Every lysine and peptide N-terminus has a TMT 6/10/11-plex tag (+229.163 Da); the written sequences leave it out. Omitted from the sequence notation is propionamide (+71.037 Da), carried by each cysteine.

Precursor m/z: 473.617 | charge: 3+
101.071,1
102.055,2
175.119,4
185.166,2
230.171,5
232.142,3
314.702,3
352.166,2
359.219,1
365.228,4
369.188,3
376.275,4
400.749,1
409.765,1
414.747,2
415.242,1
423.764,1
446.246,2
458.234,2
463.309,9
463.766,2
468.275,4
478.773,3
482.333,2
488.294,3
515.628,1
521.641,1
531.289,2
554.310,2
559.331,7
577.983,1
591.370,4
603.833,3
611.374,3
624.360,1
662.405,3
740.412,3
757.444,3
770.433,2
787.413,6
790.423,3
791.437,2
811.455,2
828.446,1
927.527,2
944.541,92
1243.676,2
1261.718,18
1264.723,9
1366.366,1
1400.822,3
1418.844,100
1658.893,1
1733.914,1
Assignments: y1 +K = 376.275, y2 +S = 463.309, y3 +Q = 591.370, y4 +A = 662.405, y5 +E = 791.437, b3++ +RLE = 314.702, b4 +E = 757.444, b5++ +A = 414.747, b6++ +Q = 478.773, b2-NH3 = 482.333, b3-NH3 = 611.374, b4-NH3 = 740.412, b5-NH3 = 811.455, parent = 1418.844, immonium Q = 101.071, immonium E = 102.055, tag ion = 230.171
Match: RLEEAQSK
Match probability: 90%
Could also be: none found
Chemical formula: C55[13C]8H109N15[15N]2O19 | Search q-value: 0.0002

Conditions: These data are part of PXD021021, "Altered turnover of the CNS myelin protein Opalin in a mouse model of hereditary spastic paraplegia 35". Origin (species): Mus musculus. The sample: material: brain myelin; mixed conditions: wild type and FA2H knockout at 6, 13 and 17 months. Enzyme: trypsin. Instrument used: LTQ Orbitrap Velos. These are deconvoluted peaks, so an ion of higher charge, the precursor included, can appear at its 1+ m/z.